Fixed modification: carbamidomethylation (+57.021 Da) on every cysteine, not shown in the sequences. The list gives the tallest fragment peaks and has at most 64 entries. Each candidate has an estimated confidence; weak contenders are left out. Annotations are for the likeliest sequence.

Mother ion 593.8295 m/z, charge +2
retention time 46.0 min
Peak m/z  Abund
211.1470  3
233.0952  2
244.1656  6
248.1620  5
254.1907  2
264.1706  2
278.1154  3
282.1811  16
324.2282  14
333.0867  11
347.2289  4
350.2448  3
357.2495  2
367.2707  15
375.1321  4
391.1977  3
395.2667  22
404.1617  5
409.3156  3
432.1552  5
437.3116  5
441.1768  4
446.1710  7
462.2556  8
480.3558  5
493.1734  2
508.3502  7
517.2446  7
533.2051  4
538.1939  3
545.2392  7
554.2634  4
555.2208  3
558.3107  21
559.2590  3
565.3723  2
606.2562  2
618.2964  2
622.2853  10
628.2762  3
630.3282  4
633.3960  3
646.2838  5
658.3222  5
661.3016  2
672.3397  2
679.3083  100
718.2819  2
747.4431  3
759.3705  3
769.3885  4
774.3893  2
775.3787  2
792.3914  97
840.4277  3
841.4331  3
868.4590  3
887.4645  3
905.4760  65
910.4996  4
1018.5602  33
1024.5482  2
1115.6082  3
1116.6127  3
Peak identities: 248.16 (y2) | 347.23 (y3) | 462.26 (y4) | 622.29 (y5) | 679.31 (y6) | 792.39 (y7) | 905.48 (y8) | 1018.56 (y9) | 1115.61 (y10) | 558.31 (y10++) | 282.18 (b3) | 395.27 (b4) | 508.35 (b5) | 565.37 (b6) | 840.43 (b8) | 661.30 (y6-H2O) | 887.46 (y8-H2O) | 264.17 (b3-H2O) | 367.27 (a4) | 480.36 (a5) | 324.23 (int(PLI)) | 333.09 (int(GCD)) | 375.13 (int(CDV)) | 432.16 (int(GCDV)) | 437.31 (int(PLII)) | 446.17 (int(IGCD)) | 841.43 (b8 isotope) | 1116.61 (y10 isotope)
Plausible peptides:
  APLIIGCDVTK, 45%
  APLLIGCDVTK, 45%
  APLIIGCDISK, 5%

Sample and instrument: Organism(s): Adineta vaga. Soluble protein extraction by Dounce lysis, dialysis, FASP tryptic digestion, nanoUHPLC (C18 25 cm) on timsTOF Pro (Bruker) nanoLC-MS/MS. Conditions of this sample: material: whole animal soluble protein extract. Enzyme used for proteolysis: trypsin. What were the spectra measured on? timsTOF Pro.